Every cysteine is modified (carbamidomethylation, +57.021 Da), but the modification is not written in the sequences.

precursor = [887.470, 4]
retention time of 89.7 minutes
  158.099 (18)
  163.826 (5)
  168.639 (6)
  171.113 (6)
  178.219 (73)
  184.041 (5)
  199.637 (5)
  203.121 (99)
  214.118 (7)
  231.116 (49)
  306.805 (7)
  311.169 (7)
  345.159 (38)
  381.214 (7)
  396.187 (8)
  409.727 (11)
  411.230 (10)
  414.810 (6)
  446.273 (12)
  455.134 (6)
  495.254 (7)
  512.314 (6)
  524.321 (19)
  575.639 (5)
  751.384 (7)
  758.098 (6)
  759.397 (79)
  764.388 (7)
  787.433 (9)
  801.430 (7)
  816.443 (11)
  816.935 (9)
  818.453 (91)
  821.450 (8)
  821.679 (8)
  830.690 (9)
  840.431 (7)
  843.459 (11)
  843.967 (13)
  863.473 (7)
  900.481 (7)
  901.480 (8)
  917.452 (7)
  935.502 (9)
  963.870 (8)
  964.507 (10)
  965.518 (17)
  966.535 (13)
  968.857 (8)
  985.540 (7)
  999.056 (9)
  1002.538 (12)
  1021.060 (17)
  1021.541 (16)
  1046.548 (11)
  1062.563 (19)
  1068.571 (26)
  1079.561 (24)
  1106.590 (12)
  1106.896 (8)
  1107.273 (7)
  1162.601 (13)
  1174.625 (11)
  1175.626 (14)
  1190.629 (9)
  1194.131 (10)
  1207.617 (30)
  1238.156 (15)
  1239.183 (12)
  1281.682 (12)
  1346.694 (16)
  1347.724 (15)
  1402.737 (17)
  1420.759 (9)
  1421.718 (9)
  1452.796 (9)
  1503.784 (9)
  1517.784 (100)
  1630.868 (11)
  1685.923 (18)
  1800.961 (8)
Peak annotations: y4 (446.273); y7 +PQF (818.453); y7++ (409.727); y8 +F (965.518); y9 +N (1079.561); y10 +Q (1207.617); y14 (1517.784); y14++ (759.397); y15 +L (1630.868); y18++ +PAK(+114.04) (1021.060); y22++ (1238.156); y23++ +S (1281.682); y25++ +LE (1402.737); y25+++ (935.502); b2 +MV (231.116); b3 +N (345.159); y7-NH3 (801.430); y12-NH3 (1346.694); a2 (203.121); internal VN (214.118); internal VNP (311.169); internal LPAK(+114.04) (524.321)
Best candidate: MVNPTTVLESPHSLPAK(+114.04)LPGGVQNFPQFSALR
Chance of being right: 0.90
PTMs: a diglycine remnant of ubiquitin on K17; Share of listed intensity explained: 52%; Backbone bonds with an ion: 13 of 31; Protein match: E3 ubiquitin-protein ligase HUWE1 (HUWE1, Q7Z6Z7); Species: Homo sapiens; Order not shown by the fragments: M1-V2, P4-V7, L8-E9, P11-L14, P15-K17, P19-V22, P26-F28, S29-R32

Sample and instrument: This one is from Homo sapiens. Protein digestion was performed with trypsin. Spectra were acquired by HCD fragmentation; the instrument was Orbitrap Fusion Lumos.